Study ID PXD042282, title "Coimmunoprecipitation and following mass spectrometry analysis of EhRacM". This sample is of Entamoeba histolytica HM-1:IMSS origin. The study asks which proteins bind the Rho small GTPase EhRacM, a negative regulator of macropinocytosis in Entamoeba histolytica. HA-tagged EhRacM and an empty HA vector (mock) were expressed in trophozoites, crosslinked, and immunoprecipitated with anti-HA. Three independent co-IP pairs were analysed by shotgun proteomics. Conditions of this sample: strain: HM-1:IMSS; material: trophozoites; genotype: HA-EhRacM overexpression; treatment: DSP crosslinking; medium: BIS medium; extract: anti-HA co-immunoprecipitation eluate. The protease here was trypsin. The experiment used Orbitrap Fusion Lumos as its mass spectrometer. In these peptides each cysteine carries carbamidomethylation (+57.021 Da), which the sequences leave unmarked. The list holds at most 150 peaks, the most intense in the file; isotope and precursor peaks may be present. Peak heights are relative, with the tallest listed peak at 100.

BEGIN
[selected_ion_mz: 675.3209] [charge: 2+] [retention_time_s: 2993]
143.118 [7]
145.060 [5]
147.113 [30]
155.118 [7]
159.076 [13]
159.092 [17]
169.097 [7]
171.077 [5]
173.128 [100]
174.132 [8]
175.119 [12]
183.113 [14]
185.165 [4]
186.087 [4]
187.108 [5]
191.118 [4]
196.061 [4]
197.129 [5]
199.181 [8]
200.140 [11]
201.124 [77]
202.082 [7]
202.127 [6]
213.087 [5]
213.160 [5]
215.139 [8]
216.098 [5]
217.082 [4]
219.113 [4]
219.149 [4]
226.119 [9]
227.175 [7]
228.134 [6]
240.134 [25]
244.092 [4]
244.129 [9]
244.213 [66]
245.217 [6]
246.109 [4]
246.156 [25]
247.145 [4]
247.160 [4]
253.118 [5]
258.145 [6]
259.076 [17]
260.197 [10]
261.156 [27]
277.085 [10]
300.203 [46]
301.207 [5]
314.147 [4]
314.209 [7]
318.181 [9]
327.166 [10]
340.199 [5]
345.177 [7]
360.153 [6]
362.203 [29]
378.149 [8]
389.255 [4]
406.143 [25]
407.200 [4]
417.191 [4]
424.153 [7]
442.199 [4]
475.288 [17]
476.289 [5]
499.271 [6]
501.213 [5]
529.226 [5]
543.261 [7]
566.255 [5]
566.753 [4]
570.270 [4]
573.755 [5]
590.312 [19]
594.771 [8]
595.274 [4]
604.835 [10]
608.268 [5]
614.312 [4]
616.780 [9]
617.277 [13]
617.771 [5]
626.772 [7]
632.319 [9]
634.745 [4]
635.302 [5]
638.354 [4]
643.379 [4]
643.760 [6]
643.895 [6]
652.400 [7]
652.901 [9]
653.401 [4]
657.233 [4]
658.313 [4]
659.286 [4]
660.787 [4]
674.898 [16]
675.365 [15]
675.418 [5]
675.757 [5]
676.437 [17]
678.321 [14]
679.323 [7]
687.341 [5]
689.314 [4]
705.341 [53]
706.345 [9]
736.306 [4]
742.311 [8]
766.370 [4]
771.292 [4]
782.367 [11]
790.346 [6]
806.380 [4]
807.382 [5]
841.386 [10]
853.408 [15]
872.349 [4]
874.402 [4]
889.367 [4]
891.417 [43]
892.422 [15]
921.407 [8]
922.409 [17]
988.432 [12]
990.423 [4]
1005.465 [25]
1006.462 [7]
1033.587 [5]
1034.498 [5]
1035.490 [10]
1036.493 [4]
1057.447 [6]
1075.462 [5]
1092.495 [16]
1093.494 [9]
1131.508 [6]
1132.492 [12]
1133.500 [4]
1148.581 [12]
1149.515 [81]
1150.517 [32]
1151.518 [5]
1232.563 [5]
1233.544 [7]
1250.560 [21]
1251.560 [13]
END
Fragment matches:
147.113 y1 +K
261.156 y2 +N
362.203 y3 +T
475.288 y4 +L
590.312 y5 +D
705.341 y6 +D
891.417 y7 +W
1005.465 y8 +N
1092.495 y9 +S
1149.515 y10 +G
1250.560 y11 +T
201.124 b2 +VT
258.145 b3 +G
345.177 b4 +S
988.432 b9
244.129 y2-17
1075.462 y9-17
1131.508 y10-18
1132.492 y10-17
566.255 y10-18^2+
1232.563 y11-18
1233.544 y11-17
616.780 y11-18^2+
617.277 y11-17^2+
183.113 b2-18
240.134 b3-18
327.166 b4-18
742.311 b7-18
173.128 a2
145.060 GS internal
159.076 TG internal
197.129 LT-18 internal
202.082 SN internal
215.139 LT internal
216.098 TN internal
246.109 TGS internal
360.153 TGSN internal
159.092 imm(W)
174.132 a2 M+1
202.127 b2 M+1
476.289 y4 M+1
566.753 y10-18^2+ M+1
706.345 y6 M+1
892.422 y7 M+1
1006.462 y8 M+1
1093.494 y9 M+1
1133.500 y10-17 M+1
1150.517 y10 M+1
1151.518 y10 M+2
1251.560 y11 M+1
First choice: VTGSNWDDLTNK (prob. 99%)
PTMs: none
Explained intensity: 53%
Cleavages seen: 11 of 11
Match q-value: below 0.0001
Protein match: Ras family protein (EHI_079250, C4M7R6)
Location: 371-382
Taxon: Entamoeba histolytica
Neutral mass: 1348.627 Da
Stretches of unproven order: none
Likely interfering peptide: FVGHEGDVM(ox)SVAFSADNTK (3+), giving b2 247.145, b5 570.270, y6 635.302, y7 782.367, b8 841.386, y8 853.408